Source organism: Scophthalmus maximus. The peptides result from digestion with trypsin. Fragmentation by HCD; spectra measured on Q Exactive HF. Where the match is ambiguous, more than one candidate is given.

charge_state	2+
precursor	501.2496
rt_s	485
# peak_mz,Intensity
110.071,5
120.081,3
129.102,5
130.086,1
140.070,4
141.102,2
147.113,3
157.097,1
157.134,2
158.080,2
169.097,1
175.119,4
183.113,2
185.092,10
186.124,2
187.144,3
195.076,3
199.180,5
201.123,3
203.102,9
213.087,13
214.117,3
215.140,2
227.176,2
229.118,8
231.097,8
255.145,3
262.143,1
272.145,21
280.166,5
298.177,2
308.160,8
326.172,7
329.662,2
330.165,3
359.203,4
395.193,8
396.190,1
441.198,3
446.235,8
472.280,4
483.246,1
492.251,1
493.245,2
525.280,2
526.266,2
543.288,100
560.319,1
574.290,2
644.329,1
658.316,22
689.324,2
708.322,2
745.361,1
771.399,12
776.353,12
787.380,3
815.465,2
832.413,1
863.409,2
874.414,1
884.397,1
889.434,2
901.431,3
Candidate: ETLDPSSPR 0.99
PTMs: none; Molecular formula: C41H68N12O17; Bond coverage: 6 of 8; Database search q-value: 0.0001; Order taken from the database: E1-T2, S7-P8
Peak identities: 157.10 is PS-CO internal; 175.12 is y1; 185.09 is PS internal; 187.14 is TL-CO internal; 201.12 is LD-CO internal; 203.10 is a2; 213.09 is b2-H2O; 215.14 is TL internal; 229.12 is LD internal; 231.10 is b2; 255.15 is y2-NH3; 272.15 is y5^2+; 326.17 is b3-H2O; 329.66 is y6^2+; 330.17 is TLD internal; 359.20 is y3; 441.20 is b4-H2O; 446.24 is y4; 525.28 is y5-H2O; 526.27 is y5-NH3; 543.29 is y5; 658.32 is y6; 771.40 is y7
Apparently also in the isolation window: LLSDQAEAR, 2+, precursor 501.77. Ions: 227.18 is b2; 574.29 is y5; 689.32 is y6; 776.35 is y7; 889.43 is y8